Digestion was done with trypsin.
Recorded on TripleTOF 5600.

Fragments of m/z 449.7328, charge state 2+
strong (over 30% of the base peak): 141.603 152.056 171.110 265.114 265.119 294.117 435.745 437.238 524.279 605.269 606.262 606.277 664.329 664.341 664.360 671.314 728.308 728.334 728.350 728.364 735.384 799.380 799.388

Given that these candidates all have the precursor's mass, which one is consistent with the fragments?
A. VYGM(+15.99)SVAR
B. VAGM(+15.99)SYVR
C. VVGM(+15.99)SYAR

B, that is, VAGM(+15.99)SYVR.

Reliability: 99%
Assigned peaks: 171.110 [b2]; 524.279 [y4]; 664.341 [y6-CH4SO]; 671.314 [y5]; 728.334 [y6]